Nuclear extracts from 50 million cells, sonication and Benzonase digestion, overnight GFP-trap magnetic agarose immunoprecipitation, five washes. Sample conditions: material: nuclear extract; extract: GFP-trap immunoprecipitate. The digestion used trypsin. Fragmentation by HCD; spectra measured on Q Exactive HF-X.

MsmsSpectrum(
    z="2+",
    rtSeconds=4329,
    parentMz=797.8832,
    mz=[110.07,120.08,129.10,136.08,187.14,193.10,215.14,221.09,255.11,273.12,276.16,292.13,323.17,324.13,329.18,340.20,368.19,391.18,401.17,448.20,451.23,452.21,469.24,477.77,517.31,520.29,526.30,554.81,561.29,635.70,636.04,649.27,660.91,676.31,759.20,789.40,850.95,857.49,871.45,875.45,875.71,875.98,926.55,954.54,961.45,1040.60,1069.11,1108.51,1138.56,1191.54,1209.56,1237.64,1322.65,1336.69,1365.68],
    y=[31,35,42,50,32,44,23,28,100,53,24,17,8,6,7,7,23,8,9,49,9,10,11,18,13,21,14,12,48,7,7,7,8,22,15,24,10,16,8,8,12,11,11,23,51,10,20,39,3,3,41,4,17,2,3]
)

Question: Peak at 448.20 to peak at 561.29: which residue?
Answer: The spacing comes out at 113.09. That corresponds to leucine or isoleucine (L/I), residue mass 113.08.

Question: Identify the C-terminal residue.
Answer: K (lysine).

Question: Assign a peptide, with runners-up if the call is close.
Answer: NGTLTFGDLDIGDEK [99%]

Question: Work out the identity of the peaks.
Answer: [(276.16, "y_2"), (391.18, "y_3"), (448.20, "y_4"), (561.29, "y_5"), (676.31, "y_6"), (789.40, "y_7"), (961.45, "y_9"), (1108.51, "y_10"), (1209.56, "y_11"), (1322.65, "y_12"), (273.12, "b_3"), (129.10, "y_1-H2O"), (1191.54, "y_11-H2O"), (255.11, "b_3-H2O"), (368.19, "b_4-H2O"), (469.24, "b_5-H2O"), (187.14, "TL-CO internal"), (215.14, "TL internal"), (401.17, "GDLD internal"), (120.08, "imm. F")]